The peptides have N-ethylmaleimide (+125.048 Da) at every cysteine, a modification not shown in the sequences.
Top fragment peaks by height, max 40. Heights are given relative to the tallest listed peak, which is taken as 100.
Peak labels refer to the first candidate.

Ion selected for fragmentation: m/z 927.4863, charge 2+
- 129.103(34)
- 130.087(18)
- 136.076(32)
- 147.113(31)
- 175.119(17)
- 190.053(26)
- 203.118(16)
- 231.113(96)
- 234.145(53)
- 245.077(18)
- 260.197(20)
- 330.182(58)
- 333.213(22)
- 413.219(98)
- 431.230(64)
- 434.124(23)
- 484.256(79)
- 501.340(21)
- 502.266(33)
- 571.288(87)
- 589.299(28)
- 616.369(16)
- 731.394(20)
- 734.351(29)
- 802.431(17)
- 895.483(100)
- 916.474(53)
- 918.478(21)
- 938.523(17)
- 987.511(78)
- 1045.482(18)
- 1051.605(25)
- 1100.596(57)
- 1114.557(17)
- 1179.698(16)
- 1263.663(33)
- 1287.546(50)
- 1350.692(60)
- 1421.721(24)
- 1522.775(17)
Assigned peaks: y1-H2O = 129.103, y1-NH3 = 130.087, immonium Y = 136.076, y1 = 147.113, b1 = 190.053, y2 = 234.145, y3 = 333.213, b3 = 434.124, precursor-CH4SO++ = 895.483, precursor-H2O++ = 918.478, y8 = 938.523, b8 = 1045.482, y9 = 1051.605, y10 = 1179.698
Peptide: (ac)-M(ox)DELQKLEYLSLVSK
Conf.: 99%
Mods: acetylation on the N-terminus and oxidation on M1
Molecular formula: C82H136N18O28S
Theoretical neutral mass: 1852.9492 Da
Precursor error: +4.8 ppm
Cleavages seen: 9 of 14
Source protein: ATP-dependent RNA helicase DHX8 (pea, A1Z9L3)
Order not shown by the fragments: D2-E3, L4-Q5, Y9-L12

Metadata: Taxon: Drosophila melanogaster. Proteins were subjected to digestion with trypsin. Acquisition: HCD on Q Exactive Plus.